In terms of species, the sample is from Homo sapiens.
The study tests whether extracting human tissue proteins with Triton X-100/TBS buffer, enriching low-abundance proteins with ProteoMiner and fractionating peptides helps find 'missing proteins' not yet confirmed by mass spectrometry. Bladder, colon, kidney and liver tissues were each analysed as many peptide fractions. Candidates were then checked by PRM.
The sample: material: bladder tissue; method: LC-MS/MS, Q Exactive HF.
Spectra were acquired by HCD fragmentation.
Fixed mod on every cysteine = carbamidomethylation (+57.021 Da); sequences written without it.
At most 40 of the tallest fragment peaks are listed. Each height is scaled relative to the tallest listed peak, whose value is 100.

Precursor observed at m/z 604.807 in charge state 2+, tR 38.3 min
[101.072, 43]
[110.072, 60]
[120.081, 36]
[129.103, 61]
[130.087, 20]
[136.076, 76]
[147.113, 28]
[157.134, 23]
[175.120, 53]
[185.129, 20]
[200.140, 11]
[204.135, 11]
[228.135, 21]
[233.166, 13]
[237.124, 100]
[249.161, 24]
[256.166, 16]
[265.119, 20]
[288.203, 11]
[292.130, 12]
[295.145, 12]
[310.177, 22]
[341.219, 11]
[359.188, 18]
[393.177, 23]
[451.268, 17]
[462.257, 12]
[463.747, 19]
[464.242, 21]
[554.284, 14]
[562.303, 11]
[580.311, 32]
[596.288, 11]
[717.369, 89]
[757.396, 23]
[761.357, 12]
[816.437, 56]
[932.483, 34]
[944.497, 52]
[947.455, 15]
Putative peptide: TYQVHEYLR
Chance of being right: 99%
Modified residues: none; Molecular formula: C55H81N15O16; Monoisotopic mass: 1207.5986 Da; Cleavages seen: 8 of 8; Taxon: Homo sapiens; Order not fixed by the main ion series: none
Assignments: a2 237.124 | y5 717.369 | imm(Y) 136.076 | imm(H) 110.072 | y6 816.437 | y1 175.120 | y7 944.497 | imm(Q) 101.072 | y4 580.311 | b3 393.177 | int(QV) 228.135 | y7-NH3 2+ 464.242 | b2 265.119 | y7-H2O 2+ 463.747 | y5 2+ 359.188 | y3 451.268 | y8 2+ 554.284 | int(YQ) 292.130 | y2 288.203 | int(QV-CO) 200.140 | y4-H2O 562.303